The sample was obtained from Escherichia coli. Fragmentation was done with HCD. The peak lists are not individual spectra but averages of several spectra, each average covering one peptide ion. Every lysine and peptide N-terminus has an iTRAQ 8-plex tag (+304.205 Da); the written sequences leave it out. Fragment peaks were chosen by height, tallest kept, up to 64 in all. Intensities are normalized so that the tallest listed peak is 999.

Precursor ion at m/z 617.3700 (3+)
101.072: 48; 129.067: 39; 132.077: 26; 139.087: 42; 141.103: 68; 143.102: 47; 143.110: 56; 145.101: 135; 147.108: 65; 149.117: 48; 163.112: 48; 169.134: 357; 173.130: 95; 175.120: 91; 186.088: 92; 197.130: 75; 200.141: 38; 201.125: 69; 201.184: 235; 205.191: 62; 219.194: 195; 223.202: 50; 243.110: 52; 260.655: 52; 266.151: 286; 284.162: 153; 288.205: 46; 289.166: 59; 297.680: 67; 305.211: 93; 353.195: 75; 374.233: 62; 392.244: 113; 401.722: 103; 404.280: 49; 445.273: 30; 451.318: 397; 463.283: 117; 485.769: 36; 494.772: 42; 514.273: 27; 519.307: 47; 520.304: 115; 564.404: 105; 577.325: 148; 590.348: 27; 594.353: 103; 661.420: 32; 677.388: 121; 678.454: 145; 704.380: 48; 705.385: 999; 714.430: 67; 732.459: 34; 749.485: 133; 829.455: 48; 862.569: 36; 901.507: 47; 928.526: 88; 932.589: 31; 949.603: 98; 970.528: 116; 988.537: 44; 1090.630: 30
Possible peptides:
  SAGGQPVSLANLK (prob. 0.99)
PTMs: only the fixed ones
Chemical formula: C67[13C]14H140N22[15N]2O24
Matched intensity: 62%
Backbone bonds with an ion: 10 of 12
Fragment matches:
m/z 101.072: immonium Q
m/z 129.067: internal-AG
m/z 169.134: internal-PV-CO
m/z 173.130: internal-SL-CO
m/z 186.088: internal-GQ
m/z 197.130: internal-PV
m/z 201.125: internal-SL
m/z 243.110: internal-GGQ
m/z 266.151: internal-PVS-H2O
m/z 284.162: internal-PVS
m/z 305.211: cleaved tag
m/z 392.244: b1
m/z 445.273: b2-H2O
m/z 451.318: y1
m/z 463.283: b2
m/z 520.304: b3
m/z 564.404: y2
m/z 577.325: b4
m/z 661.420: y3-NH3
m/z 677.388: a5
m/z 705.385: b5
m/z 732.459: y4-NH3
m/z 749.485: y4
m/z 862.569: y5
m/z 901.507: b7
m/z 949.603: y6
m/z 970.528: b8-H2O
m/z 988.537: b8